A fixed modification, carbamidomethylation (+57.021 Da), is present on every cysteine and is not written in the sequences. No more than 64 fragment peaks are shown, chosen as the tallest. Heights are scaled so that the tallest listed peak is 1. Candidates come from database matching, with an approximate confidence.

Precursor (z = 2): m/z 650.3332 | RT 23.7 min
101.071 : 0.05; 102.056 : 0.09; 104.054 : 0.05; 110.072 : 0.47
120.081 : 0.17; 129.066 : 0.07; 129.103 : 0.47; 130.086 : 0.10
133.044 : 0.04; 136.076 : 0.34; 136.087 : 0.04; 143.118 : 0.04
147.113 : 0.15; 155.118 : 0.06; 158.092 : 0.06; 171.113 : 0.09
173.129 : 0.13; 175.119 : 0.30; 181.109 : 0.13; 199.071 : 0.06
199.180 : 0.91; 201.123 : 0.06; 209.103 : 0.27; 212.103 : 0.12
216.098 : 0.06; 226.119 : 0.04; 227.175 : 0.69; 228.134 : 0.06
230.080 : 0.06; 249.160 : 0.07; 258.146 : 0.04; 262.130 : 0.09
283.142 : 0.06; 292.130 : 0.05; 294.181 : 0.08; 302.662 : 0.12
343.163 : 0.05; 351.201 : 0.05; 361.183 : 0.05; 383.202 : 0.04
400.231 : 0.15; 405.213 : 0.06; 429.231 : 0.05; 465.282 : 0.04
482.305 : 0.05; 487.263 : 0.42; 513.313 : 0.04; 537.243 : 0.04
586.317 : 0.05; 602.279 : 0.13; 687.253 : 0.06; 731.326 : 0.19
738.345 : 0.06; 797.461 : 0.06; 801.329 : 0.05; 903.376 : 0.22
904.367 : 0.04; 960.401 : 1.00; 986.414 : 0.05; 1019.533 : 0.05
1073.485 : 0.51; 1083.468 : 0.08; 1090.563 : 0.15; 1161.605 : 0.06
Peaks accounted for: [(101.071, "internal-AG-CO"), (102.056, "Imm-E"), (129.066, "internal-AG"), (143.118, "internal-IG-CO"), (158.092, "y1-NH3"), (171.113, "internal-IG"), (175.119, "y1"), (199.180, "a2"), (226.119, "internal-PAG"), (227.175, "b2"), (228.134, "internal-IGG"), (343.163, "internal-IGGD"), (383.202, "y4-NH3"), (400.231, "y4"), (487.263, "y5"), (537.243, "y11++"), (602.279, "y6"), (731.326, "y7"), (903.376, "y9"), (960.401, "y10"), (1073.485, "y11")]
Sequences that fit:
* ILIGGDEDSPAGR, probability 0.99
Modified residues: none
Formula: C54H90N16O21
Calculated mass: 1298.6466 Da
Mass error: +4.0 ppm
Matched intensity: 54%
Bond coverage: 8 of 12
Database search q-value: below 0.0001
Protein match: UDP-glucose 6-dehydrogenase (EmuJ_001002900, A0A068YJ66)
Position in protein: 183-195
Observed mass: 1298.652 Da
Likely also present: HAAGYVMSPPLR (2+), giving b2 209.103, y4 482.305, y9 1019.533, y10 1090.563, y11 1161.605

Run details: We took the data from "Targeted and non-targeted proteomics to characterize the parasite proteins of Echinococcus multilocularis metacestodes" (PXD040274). This one is from Echinococcus multilocularis. Sample details: material: metacestode vesicle tissue; method: nanoLC C18, Q Exactive, data-dependent label-free. The proteins underwent trypsin digestion. Tandem mass spectra were obtained by HCD.